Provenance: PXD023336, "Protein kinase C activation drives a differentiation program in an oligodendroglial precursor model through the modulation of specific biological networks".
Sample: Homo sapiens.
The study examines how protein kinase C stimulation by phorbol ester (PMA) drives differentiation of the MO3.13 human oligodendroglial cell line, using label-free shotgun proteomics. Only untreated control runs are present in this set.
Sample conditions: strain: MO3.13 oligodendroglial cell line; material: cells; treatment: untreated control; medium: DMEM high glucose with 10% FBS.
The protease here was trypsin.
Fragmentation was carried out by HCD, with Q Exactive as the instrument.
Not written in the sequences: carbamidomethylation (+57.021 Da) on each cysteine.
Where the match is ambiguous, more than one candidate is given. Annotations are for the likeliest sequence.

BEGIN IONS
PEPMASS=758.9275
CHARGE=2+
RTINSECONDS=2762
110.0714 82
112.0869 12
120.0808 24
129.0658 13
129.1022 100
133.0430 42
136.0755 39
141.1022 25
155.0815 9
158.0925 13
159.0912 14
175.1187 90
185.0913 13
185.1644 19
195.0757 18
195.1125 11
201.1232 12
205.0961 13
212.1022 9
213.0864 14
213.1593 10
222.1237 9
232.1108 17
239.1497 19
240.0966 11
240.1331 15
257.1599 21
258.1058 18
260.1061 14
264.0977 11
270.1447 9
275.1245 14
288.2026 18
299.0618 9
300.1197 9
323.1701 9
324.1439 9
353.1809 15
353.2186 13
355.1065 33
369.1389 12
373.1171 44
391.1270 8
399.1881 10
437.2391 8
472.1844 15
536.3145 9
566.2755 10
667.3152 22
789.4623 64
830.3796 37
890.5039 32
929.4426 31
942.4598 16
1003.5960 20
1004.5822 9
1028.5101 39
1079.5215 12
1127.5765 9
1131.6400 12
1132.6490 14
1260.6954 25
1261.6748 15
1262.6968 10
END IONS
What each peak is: 175.1187 y1, 536.3145 y4, 789.4623 y7, 890.5039 y8, 1003.5960 y9, 1131.6400 y10, 1260.6954 y11, 257.1599 b2, 158.0925 y1-NH3, 437.2391 y8-NH3 2+, 239.1497 b2-H2O, 240.1331 b2-NH3, 353.2186 PGVV internal, 112.0869 immonium R-NH3, 136.0755 immonium Y, 1132.6490 y10 isotope
Best candidate: KQEQLTPGVVYVR
Conf.: 0.99
Modifications: none
Theoretical neutral mass: 1515.8409 Da
Precursor mass error: -0.3 ppm
Explained intensity: 30%
Source protein: MKI67 FHA domain-interacting nucleolar phosphoprotein (NIFK, Q9BYG3)
Protein positions: 38-50
Organism: Homo sapiens
Order not fixed by the main ion series: K1-Q2, P7-V9, V10-V12
Probable second peptide in the scan: ETCVVVYTGYGNR [z=2] - 391.1270 b3, 667.3152 y6, 830.3796 y7, 929.4426 y8, 1028.5101 y9, 1127.5765 y10